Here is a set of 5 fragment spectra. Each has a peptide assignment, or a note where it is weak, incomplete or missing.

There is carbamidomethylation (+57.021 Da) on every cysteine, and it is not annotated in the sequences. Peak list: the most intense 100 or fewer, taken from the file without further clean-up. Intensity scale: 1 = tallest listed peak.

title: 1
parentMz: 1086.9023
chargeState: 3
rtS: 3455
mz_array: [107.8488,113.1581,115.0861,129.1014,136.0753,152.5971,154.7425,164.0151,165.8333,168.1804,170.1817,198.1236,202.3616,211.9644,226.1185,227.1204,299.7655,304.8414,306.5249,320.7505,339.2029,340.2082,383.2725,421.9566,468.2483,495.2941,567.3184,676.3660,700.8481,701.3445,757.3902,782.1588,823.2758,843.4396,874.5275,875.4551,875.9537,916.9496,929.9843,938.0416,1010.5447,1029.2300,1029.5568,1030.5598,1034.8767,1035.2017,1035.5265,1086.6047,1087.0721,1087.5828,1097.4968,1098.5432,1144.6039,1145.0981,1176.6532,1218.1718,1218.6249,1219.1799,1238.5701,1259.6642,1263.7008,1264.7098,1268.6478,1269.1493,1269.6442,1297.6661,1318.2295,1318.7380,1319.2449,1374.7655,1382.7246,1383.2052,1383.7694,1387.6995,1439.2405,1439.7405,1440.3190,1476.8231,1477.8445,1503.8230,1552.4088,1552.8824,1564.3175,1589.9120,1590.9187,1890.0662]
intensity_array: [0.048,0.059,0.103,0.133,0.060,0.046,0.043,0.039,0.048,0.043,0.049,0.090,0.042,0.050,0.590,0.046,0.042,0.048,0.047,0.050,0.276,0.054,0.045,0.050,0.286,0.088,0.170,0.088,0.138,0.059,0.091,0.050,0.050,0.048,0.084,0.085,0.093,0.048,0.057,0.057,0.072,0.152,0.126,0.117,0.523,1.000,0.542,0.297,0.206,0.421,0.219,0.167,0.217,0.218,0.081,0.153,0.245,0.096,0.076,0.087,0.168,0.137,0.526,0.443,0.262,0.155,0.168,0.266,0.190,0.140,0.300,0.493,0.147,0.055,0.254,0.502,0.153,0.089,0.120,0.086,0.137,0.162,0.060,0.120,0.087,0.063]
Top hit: GVPQIEVTFDIDANGILNVSAVDKSTGKENK
Assignment confidence: 0.60
Fragment assignments: 676.37 -> y6, 1144.60 -> y22++, 1268.65 -> y24++, 1382.72 -> y26++, 1439.24 -> y27++, 1034.88 -> y29+++, 495.29 -> b5, 1259.66 -> y24-H2O++, 129.10 -> a2, 1145.10 -> y22++ iso1, 1269.15 -> y24++ iso1, 1269.64 -> y24++ iso2, 1439.74 -> y27++ iso1

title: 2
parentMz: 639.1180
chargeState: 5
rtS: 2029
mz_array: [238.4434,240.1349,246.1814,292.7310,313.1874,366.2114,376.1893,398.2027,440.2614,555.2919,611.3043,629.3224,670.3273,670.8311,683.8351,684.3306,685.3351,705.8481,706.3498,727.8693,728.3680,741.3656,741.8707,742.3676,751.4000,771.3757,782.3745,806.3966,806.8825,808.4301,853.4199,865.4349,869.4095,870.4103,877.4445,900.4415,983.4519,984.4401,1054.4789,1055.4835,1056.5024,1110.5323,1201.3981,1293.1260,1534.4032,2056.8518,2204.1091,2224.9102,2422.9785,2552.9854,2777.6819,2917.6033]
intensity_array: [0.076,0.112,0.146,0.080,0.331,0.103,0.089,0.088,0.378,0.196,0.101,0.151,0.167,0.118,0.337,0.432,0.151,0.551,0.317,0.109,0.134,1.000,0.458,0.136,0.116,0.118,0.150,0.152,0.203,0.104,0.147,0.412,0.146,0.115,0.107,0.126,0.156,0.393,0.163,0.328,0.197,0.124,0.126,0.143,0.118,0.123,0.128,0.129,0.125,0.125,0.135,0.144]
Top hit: TAAKGEAAAERPGEAAVASSPSKANGQEN(+0.98)GHVK
Assignment confidence: 0.90
PTMs: deamidation on N29
Calculated monoisotopic mass: 3190.5603 Da
Organism: Homo sapiens
Residues whose order the peaks leave open: T1-A7, A8-E10, R11-E14, A18-S20, P21-K23, G26-Q27, G30-H31, V32-K33
Fragment assignments: 246.18 -> y2, 440.26 -> y4, 555.29 -> y5, 684.33 -> y6, 869.41 -> y8, 983.45 -> y9, 1054.48 -> y10, 683.84 -> y13++, 806.40 -> y16++, 629.32 -> b7, 900.44 -> b10, 670.33 -> b14++, 705.85 -> b15++, 741.37 -> b16++, 366.21 -> y3-NH3, 611.30 -> b7-H2O, 782.37 -> b17-NH3++, 313.19 -> int(PSK), 670.83 -> b14++ iso1, 685.34 -> y6 iso1, 706.35 -> b15++ iso1, 741.87 -> b16++ iso1, 742.37 -> b16++ iso2, 870.41 -> y8 iso1

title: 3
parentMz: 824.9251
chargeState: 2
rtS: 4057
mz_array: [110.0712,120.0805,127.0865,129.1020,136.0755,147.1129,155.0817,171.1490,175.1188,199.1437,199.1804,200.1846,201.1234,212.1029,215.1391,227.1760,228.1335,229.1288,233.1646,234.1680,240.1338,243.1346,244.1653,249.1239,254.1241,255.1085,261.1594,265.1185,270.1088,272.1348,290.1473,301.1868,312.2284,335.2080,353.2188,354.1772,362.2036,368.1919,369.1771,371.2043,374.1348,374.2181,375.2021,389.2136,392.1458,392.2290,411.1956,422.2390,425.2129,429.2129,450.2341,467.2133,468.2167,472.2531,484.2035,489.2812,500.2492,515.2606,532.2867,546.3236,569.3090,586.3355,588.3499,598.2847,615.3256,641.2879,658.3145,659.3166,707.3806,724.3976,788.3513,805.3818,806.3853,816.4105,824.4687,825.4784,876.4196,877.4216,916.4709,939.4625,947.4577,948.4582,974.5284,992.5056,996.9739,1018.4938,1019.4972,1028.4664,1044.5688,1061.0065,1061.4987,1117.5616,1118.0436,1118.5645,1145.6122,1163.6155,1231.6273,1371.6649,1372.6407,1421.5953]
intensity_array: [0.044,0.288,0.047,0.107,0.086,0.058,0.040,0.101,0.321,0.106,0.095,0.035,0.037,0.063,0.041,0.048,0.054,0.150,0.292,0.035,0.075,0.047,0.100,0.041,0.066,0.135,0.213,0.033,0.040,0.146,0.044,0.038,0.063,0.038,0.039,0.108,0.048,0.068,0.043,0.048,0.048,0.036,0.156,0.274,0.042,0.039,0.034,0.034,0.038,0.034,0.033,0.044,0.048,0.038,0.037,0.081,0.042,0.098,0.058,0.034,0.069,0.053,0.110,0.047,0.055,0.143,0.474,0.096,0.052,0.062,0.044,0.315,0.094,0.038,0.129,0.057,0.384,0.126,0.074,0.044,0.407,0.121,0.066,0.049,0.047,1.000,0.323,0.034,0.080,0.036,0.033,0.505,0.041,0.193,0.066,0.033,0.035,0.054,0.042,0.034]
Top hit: FLNR(+0.98)VAAAFPGDVDR
Assignment confidence: 0.99
PTMs: citrullination on R4
Calculated monoisotopic mass: 1647.8369 Da
Organism: Homo sapiens
Residues whose order the peaks leave open: F1-L2, P10-G11
Fragment assignments: 175.12 -> y1, 290.15 -> y2, 389.21 -> y3, 658.31 -> y6, 805.38 -> y7, 876.42 -> y8, 947.46 -> y9, 1018.49 -> y10, 1117.56 -> y11, 261.16 -> b2, 375.20 -> b3, 532.29 -> b4, 1145.61 -> b11, 272.13 -> y2-H2O, 371.20 -> y3-H2O, 641.29 -> y6-NH3, 788.35 -> y7-NH3, 1371.66 -> y13-NH3, 515.26 -> b4-NH3, 233.16 -> a2, 816.41 -> precursor-NH3++, 127.09 -> int(PG-CO), 155.08 -> int(PG), 228.13 -> int(LN), 270.11 -> int(PGD), 369.18 -> int(PGDV), 484.20 -> int(PGDVD), 120.08 -> immonium F, 234.17 -> a2 iso1, 659.32 -> y6 iso1, 806.39 -> y7 iso1, 877.42 -> y8 iso1, 948.46 -> y9 iso1, 1019.50 -> y10 iso1, 1118.56 -> y11 iso1

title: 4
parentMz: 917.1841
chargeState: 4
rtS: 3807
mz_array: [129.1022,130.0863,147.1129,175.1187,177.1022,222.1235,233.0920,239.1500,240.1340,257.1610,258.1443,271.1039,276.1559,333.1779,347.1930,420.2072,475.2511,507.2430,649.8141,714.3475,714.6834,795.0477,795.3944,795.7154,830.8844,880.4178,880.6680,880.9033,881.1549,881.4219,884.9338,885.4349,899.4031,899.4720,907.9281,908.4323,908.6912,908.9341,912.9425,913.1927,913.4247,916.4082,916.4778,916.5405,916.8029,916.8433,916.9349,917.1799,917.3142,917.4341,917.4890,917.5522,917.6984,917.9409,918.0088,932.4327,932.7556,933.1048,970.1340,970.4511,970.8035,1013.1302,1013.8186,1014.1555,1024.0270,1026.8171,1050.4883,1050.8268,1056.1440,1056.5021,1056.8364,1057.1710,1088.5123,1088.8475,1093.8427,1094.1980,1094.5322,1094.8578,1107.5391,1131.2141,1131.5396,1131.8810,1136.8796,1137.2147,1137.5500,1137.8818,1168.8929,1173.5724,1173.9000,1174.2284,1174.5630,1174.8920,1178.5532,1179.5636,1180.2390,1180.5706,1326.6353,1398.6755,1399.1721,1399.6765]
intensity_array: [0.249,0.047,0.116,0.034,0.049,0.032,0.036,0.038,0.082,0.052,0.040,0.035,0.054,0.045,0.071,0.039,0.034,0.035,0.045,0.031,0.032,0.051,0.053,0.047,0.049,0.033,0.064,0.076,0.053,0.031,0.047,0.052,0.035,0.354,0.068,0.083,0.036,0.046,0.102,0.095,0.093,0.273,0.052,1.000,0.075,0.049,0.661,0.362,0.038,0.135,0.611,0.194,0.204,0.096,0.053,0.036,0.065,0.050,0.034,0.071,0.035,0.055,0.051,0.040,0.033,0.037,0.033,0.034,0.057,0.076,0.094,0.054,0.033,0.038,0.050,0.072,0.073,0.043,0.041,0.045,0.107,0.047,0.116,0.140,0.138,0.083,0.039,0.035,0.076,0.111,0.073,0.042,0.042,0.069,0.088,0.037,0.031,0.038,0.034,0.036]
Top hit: KQELEEICHDLEARVEEEEERCQHLQAEK via the M+1 peak
Assignment confidence: 0.90
PTMs: only the fixed ones
Calculated monoisotopic mass: 3663.6893 Da
Organism: Homo sapiens
Residues whose order the peaks leave open: C8-D10, L11-E18, E20-R21, C22-L25
Fragment assignments: 147.11 -> y1, 276.16 -> y2, 347.19 -> y3, 475.25 -> y4, 507.24 -> y8++, 649.81 -> y10++, 714.35 -> y11++, 795.05 -> y19+++, 932.43 -> y22+++, 970.13 -> y23+++, 1013.13 -> y24+++, 1056.14 -> y25+++, 1093.84 -> y26+++, 1179.56 -> y28+++, 257.16 -> b2, 1326.64 -> b21++, 129.10 -> y1-H2O, 130.09 -> y1-NH3, 258.14 -> y2-H2O, 899.40 -> y14-NH3++, 239.15 -> b2-H2O, 240.13 -> b2-NH3, 916.93 -> precursor++++, 917.18 -> precursor++++ iso1, 917.43 -> precursor++++ iso2

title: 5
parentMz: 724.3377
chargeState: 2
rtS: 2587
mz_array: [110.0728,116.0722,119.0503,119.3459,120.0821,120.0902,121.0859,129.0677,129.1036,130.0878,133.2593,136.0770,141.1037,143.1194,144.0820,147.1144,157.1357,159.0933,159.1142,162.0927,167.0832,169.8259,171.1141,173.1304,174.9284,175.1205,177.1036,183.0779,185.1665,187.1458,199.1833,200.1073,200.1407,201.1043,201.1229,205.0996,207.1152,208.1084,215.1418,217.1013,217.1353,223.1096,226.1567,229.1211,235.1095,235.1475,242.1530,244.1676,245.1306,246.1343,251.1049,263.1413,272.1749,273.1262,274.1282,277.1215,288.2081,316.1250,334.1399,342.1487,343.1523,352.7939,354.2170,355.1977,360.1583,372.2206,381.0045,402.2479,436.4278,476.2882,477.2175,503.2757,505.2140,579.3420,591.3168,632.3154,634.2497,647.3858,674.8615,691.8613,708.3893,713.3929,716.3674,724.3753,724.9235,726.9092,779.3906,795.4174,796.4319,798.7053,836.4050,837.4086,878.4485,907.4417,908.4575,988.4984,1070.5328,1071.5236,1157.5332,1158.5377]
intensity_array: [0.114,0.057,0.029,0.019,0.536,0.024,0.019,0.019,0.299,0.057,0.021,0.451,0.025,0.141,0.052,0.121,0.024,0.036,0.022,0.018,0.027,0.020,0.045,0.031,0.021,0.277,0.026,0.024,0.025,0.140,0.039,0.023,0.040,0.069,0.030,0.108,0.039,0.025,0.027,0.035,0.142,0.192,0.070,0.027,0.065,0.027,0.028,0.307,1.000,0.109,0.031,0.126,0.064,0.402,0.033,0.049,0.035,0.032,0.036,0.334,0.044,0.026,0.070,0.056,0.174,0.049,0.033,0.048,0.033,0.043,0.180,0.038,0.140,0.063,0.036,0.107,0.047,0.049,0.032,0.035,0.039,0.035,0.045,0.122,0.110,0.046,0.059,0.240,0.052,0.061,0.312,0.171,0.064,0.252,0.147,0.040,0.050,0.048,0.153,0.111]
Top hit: (+42.01)-TFSYAGFEMQPK
Assignment confidence: 0.99
PTMs: acetylation on the N-terminus
Calculated monoisotopic mass: 1446.6490 Da
Organism: Homo sapiens
Residues whose order the peaks leave open: T1-F2, S3-Y4
Fragment assignments: 147.11 -> y1, 244.17 -> y2, 372.22 -> y3, 503.28 -> y4, 632.32 -> y5, 779.39 -> y6, 836.41 -> y7, 907.44 -> y8, 1157.53 -> y10, 129.10 -> y1-H2O, 130.09 -> y1-NH3, 226.16 -> y2-H2O, 354.22 -> y3-H2O, 355.20 -> y3-NH3, 273.13 -> b2-H2O, 360.16 -> b3-H2O, 116.07 -> a1, 263.14 -> a2, 334.14 -> int(GFE), 120.08 -> immonium F, 136.08 -> immonium Y, 121.09 -> immonium F iso1, 274.13 -> b2-H2O iso1, 837.41 -> y7 iso1, 1158.54 -> y10 iso1

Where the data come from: In terms of species, the sample is from Homo sapiens. Enzyme: trypsin. Fragment ions were generated by HCD.